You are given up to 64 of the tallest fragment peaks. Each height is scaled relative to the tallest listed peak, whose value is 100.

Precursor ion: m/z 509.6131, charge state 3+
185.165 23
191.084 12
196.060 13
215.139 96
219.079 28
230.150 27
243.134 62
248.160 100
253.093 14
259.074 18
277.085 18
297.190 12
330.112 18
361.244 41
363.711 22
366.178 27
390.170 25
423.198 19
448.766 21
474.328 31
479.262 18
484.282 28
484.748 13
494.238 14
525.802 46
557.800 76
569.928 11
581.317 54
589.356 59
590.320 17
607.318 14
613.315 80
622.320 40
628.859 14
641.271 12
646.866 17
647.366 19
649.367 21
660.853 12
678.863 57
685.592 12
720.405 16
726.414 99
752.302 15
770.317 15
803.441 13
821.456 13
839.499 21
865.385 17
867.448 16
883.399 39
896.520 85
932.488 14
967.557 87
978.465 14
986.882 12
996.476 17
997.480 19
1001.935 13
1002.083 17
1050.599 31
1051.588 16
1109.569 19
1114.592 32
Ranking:
* AVLEM(+15.99)AGIHDILTK (prob. 99%)
PTMs: oxidation on M5 | Formula: C67H115N17O21S | Calculated monoisotopic mass: 1525.8174 Da | Intensity explained: 72% | Bond coverage: 11 of 13 | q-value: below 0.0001 | Protein match: Small ribosomal subunit protein uS5 (rpsE, Q8KAI8) | Residues: 118-131 | Organism: Chlorobaculum tepidum
Fragment ions: [(191.08, "int(M(+15.99)A-CO)"), (215.14, "int(LT)"), (219.08, "int(M(+15.99)A)"), (230.15, "y2-H2O"), (243.13, "int(LE)"), (248.16, "y2"), (253.09, "int(HD)"), (259.07, "int(EM(+15.99)-H2O)"), (277.09, "int(EM(+15.99))"), (361.24, "y3"), (363.71, "y6(2+)"), (366.18, "int(IHD)"), (390.17, "int(LEM(+15.99))"), (423.20, "int(GIHD)"), (448.77, "y8(2+)"), (474.33, "y4"), (479.26, "int(IHDI)"), (484.28, "y9(2+)"), (525.80, "y10-CH4SO(2+)"), (557.80, "y10(2+)"), (589.36, "y5"), (590.32, "y11-CH4SO(2+)"), (613.32, "y11-H2O(2+)"), (622.32, "y11(2+)"), (646.87, "y12-CH4SO(2+)"), (647.37, "y12-CH4SO(2+)+i"), (678.86, "y12(2+)"), (726.41, "y6"), (839.50, "y7"), (896.52, "y8"), (967.56, "y9"), (1050.60, "y10-CH4SO"), (1114.59, "y10")]

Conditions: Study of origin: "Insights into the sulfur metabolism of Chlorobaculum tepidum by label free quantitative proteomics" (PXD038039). Sample source (organism): Chlorobaculum tepidum TLS. Conditions of this sample: material: whole cell lysate; time: 40 hours post incubation. The protease here was trypsin. Frag. method: HCD.